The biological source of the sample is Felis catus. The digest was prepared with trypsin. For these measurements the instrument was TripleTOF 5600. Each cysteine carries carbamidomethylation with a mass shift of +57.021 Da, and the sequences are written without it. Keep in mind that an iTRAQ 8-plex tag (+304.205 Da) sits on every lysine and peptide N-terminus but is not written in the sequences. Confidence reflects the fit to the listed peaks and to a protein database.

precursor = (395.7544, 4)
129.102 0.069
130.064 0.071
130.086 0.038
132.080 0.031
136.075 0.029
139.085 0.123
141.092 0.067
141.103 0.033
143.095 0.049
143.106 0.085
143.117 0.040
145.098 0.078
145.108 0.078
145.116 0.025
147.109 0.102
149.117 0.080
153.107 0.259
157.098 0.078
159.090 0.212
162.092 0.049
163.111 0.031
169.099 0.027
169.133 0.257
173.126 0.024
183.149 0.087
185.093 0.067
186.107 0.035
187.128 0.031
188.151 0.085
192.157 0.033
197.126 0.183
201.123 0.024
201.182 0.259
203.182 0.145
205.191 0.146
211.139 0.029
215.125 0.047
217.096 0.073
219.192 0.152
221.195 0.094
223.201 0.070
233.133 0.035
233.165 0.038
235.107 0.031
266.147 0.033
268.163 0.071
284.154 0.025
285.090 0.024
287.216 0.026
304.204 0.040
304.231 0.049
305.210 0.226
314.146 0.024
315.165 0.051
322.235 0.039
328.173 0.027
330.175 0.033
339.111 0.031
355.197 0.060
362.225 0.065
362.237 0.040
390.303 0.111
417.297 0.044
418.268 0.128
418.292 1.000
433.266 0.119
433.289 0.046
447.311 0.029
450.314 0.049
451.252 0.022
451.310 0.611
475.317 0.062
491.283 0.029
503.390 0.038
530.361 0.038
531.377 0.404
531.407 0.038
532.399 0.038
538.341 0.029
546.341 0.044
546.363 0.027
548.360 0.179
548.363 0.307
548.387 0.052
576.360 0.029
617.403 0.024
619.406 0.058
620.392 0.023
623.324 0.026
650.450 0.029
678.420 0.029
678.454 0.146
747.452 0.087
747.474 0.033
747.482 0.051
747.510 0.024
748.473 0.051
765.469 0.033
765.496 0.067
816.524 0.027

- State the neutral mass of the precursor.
  1578.988 Da = 4 × (m/z − 1.00728).

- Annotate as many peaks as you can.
  y1+ +K: 451.31
y2+ +P: 548.36
y3+ +A: 619.41
b1+ +I: 418.29
b2+ +I: 531.38
b3+ +F: 678.45
b4+ +S: 765.47
b4-H2O+: 747.47
a1+: 390.30
a2+: 503.39
a3+: 650.45
internal-PVA: 268.16
cleaved tag: 305.21

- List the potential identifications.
  IIFSPVAPK [firm]

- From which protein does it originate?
  UDP-N-acetylglucosamine--peptide N-acetylglucosaminyltransferase 110 kDa subunit (OGT, A0ABI7X0A3), residues 900 to 908.

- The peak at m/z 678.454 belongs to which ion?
  The peak at m/z 678.454 is assigned to b3+, which represents the first 3 residues (IIF), charge 1+.